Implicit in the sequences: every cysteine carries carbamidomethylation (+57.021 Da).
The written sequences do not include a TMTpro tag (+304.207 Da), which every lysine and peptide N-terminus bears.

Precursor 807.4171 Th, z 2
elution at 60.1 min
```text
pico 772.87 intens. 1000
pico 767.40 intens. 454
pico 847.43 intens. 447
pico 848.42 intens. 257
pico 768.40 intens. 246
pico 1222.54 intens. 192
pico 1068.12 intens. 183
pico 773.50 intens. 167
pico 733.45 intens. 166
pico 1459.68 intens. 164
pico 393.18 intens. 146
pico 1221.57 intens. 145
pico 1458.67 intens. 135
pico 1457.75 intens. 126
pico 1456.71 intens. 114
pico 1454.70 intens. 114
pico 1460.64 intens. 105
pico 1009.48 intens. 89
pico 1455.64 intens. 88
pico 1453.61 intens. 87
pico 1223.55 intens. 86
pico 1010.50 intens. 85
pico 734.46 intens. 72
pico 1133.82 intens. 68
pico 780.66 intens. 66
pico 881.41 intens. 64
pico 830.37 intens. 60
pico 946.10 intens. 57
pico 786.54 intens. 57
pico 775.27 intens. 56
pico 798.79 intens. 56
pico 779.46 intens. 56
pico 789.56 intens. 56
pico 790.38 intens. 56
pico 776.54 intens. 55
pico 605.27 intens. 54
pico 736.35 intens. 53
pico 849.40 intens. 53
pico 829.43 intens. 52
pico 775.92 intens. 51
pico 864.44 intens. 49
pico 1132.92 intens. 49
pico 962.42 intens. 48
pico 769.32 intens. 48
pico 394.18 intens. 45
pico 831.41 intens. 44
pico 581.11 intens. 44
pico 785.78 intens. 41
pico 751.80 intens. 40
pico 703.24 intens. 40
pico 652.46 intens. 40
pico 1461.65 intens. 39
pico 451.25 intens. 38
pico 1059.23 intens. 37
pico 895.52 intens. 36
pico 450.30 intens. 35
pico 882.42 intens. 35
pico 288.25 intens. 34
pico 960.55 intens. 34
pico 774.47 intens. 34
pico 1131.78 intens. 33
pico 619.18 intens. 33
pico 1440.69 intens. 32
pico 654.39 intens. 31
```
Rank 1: SFLDQNPDFAR
Match confidence: very high
Runners-up: none
Modifications: only the fixed ones | Mass error: +1.6 ppm | Matched intensity: 36% | Backbone bonds with an ion: 6 of 10 | Species: Homo sapiens | Observed mass: 1612.820 Da
Fragment matches:
```text
pico 772.87 intens. 1000 ?
pico 767.40 intens. 454 b4
pico 847.43 intens. 447 y7
pico 848.42 intens. 257 y7 iso1
pico 768.40 intens. 246 b4 iso1
pico 1222.54 intens. 192 y10
pico 1068.12 intens. 183 ?
pico 773.50 intens. 167 ?
pico 733.45 intens. 166 ?
pico 1459.68 intens. 164 ?
pico 393.18 intens. 146 y3
pico 1221.57 intens. 145 b8
pico 1458.67 intens. 135 ?
pico 1457.75 intens. 126 ?
pico 1456.71 intens. 114 ?
pico 1454.70 intens. 114 ?
pico 1460.64 intens. 105 ?
pico 1009.48 intens. 89 b6
pico 1455.64 intens. 88 ?
pico 1453.61 intens. 87 ?
pico 1223.55 intens. 86 y10 iso1
pico 1010.50 intens. 85 ?
pico 734.46 intens. 72 ?
pico 1133.82 intens. 68 ?
pico 780.66 intens. 66 ?
pico 881.41 intens. 64 ?
pico 830.37 intens. 60 y7-NH3
pico 946.10 intens. 57 ?
pico 786.54 intens. 57 ?
pico 775.27 intens. 56 ?
pico 798.79 intens. 56 ?
pico 779.46 intens. 56 ?
pico 789.56 intens. 56 ?
pico 790.38 intens. 56 ?
pico 776.54 intens. 55 ?
pico 605.27 intens. 54 y5
pico 736.35 intens. 53 ?
pico 849.40 intens. 53 ?
pico 829.43 intens. 52 y7-H2O
pico 775.92 intens. 51 ?
pico 864.44 intens. 49 ?
pico 1132.92 intens. 49 ?
pico 962.42 intens. 48 y8
pico 769.32 intens. 48 ?
pico 394.18 intens. 45 y3 iso1
pico 831.41 intens. 44 ?
pico 581.11 intens. 44 ?
pico 785.78 intens. 41 ?
pico 751.80 intens. 40 ?
pico 703.24 intens. 40 ?
pico 652.46 intens. 40 b3
pico 1461.65 intens. 39 ?
pico 451.25 intens. 38 ?
pico 1059.23 intens. 37 ?
pico 895.52 intens. 36 b5
pico 450.30 intens. 35 ?
pico 882.42 intens. 35 ?
pico 288.25 intens. 34 ?
pico 960.55 intens. 34 ?
pico 774.47 intens. 34 ?
pico 1131.78 intens. 33 ?
pico 619.18 intens. 33 ?
pico 1440.69 intens. 32 ?
pico 654.39 intens. 31 ?
```

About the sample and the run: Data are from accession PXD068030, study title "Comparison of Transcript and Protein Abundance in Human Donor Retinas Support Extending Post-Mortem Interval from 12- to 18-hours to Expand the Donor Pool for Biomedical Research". Derived from Homo sapiens. Sample details: material: retina (macular punch inferior to fovea); mixed in multiplex: post-mortem interval 12 h and 18 h, 7 donors; fraction: high pH fraction 23% acetonitrile. The digesting enzyme was trypsin. Fragmentation: CID; instrument: Orbitrap Eclipse. The fragment scans are low resolution (about ±0.5 m/z).